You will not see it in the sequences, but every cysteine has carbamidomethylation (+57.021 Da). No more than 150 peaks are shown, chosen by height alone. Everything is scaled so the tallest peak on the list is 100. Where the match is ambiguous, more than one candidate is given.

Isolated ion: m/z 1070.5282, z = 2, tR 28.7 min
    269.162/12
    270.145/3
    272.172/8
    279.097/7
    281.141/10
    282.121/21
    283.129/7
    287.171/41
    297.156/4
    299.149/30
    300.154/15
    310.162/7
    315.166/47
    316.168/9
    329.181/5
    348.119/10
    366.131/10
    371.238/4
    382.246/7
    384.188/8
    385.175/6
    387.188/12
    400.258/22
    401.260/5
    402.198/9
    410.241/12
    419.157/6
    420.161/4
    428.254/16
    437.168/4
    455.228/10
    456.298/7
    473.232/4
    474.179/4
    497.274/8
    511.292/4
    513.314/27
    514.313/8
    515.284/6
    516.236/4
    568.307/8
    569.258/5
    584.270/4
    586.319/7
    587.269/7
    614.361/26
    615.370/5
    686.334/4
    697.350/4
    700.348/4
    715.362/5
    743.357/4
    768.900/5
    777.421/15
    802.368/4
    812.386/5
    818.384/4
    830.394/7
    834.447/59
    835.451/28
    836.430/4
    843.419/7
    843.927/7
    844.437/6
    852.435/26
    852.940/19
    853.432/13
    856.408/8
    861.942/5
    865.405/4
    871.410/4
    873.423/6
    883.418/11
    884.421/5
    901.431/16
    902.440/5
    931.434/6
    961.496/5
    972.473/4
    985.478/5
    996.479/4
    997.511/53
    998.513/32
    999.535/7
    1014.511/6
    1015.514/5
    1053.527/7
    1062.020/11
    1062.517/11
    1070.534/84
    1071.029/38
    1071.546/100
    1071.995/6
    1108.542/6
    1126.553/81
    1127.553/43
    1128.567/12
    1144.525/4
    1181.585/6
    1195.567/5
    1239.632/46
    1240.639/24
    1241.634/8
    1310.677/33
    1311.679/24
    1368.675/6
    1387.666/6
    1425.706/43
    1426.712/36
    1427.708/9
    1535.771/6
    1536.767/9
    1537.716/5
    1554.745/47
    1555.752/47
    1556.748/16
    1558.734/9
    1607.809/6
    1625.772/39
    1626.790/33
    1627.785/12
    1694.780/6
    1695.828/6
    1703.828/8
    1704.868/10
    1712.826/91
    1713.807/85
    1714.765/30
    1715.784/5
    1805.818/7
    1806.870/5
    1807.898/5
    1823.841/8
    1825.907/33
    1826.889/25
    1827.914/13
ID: GTGVISAEDAIEYGYTGPALR
Est. probability: 99%
PTMs: none
Molecular formula: C94H146N24O33
Precursor mass error: -3.1 ppm
Intensity explained: 61%
Bond coverage: 14 of 20
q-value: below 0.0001
Protein: NADH-quinone oxidoreductase subunit D (nuoD, Q1D8S7)
Protein's organism: Myxococcus xanthus
Order not fixed by the main ion series: G1-V4, P18-R21
Peak assignments: 456.30 y4 | 513.31 y5 | 614.36 y6 | 777.42 y7 | 834.45 y8 | 997.51 y9 | 1126.55 y10 | 1239.63 y11 | 1310.68 y12 | 1425.71 y13 | 1554.75 y14 | 1625.77 y15 | 1712.83 y16 | 1825.91 y17 | 315.17 b4 | 428.25 b5 | 515.28 b6 | 586.32 b7 | 715.36 b8 | 830.39 b9 | 901.43 b10 | 1014.51 b11 | 1108.54 y10-18 | 1537.72 y14-17 | 1694.78 y16-18 | 1807.90 y17-18 | 297.16 b4-18 | 410.24 b5-18 | 497.27 b6-18 | 568.31 b7-18 | 697.35 b8-18 | 812.39 b9-18 | 883.42 b10-18 | 287.17 a4 | 400.26 a5 | 1062.02 precursor-17^2+ | 1070.53 precursor^2+ | 300.15 DAI internal | 316.17 b4 iso1 | 401.26 a5 iso1 | 514.31 y5 iso1 | 615.37 y6 iso1 | 835.45 y8 iso1 | 884.42 b10-18 iso1 | 902.44 b10 iso1 | 998.51 y9 iso1 | 1015.51 b11 iso1 | 1062.52 precursor-17^2+ iso1 | 1071.03 precursor^2+ iso1 | 1127.55 y10 iso1 | 1240.64 y11 iso1 | 1241.63 y11 iso2 | 1311.68 y12 iso1 | 1426.71 y13 iso1 | 1427.71 y13 iso2 | 1555.75 y14 iso1 | 1556.75 y14 iso2

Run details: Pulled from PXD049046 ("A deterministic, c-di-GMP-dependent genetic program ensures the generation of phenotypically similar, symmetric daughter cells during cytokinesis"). Species: Myxococcus xanthus. The sample: material: cells; treatment: biotin 100 µM and cephalexin 35 µg/ml; time: 4 h; medium: 1% CTT liquid medium; extract: streptavidin enrichment of biotinylated proteins, on-bead tryptic digest. Proteolytic enzyme: trypsin. Acquisition details: instrument Orbitrap Exploris 480, fragmentation HCD.